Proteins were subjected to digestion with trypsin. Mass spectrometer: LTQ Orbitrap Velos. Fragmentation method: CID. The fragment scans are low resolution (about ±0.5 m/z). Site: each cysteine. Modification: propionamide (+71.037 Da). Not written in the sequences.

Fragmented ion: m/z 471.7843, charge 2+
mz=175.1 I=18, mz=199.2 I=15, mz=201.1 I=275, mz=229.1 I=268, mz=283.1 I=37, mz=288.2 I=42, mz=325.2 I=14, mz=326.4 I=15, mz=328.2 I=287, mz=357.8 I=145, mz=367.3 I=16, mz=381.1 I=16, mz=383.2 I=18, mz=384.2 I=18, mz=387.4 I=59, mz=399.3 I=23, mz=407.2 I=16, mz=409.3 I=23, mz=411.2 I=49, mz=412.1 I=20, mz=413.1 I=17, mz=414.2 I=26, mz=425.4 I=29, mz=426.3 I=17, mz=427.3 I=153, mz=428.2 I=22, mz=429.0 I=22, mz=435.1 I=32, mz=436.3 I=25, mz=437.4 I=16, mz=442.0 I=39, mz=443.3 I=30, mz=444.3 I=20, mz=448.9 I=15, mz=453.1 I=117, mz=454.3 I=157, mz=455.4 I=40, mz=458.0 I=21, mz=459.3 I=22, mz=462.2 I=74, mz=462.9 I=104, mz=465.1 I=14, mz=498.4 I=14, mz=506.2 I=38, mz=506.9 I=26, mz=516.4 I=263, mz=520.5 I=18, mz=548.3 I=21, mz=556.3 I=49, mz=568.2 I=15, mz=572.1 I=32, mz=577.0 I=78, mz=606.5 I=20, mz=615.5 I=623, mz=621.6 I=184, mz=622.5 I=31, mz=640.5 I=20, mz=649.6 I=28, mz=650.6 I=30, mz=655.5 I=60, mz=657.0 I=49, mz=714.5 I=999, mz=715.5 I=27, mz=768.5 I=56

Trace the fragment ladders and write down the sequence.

The uncharged mass of the precursor at m/z 471.7843 (2+) is 941.554 Da.

y series, read from the C-terminus, beginning at water plus a proton (19.018):
y2 288.2: +269.2 = a gap consistent with L/I + R
y3 387.4: +99.2 = V
y4 516.4: +129.0 = E
y5 615.5: +99.1 = V
y6 714.5: +99.0 = V
Last y ion to MH+: 228.1 = a gap consistent with D + L/I, or E + V, or M + P, or N + N

From a start of one proton (1.007), the b ions read from the N-terminal end:
b2 229.1: +228.1 = a gap consistent with D + L/I, or E + V, or M + P, or N + N
b3 328.2: +99.1 = V
b4 427.3: +99.1 = V
b5 556.3: +129.0 = E
b6 655.5: +99.2 = V
b7 768.5: +113.0 = L/I
(MH+ - H2O) less the final b ion: 156.1 = R

From these steps alone: <228.1>VVEVLR. L = Leu or Ile.

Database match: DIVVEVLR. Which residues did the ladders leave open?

228.1 Da is DI, whose residues add up to 228.111.
Its calculated mass is 941.555 Da, and the precursor gives 941.554.

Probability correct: 0.99
Explained peaks: 714.5 is y6 | 615.5 is y5 | 328.2 is b3 | 201.1 is a2 | 229.1 is b2 | 516.4 is y4 | 427.3 is b4 | 357.8 is y6 2+ | 462.9 is parent-H2O 2+ | 655.5 is b6 | 387.4 is y3 | 768.5 is b7 | 556.3 is b5 | 288.2 is y2 | 715.5 is y6 M+1 | 409.3 is b4-H2O | 399.3 is a4 | 428.2 is b4 M+1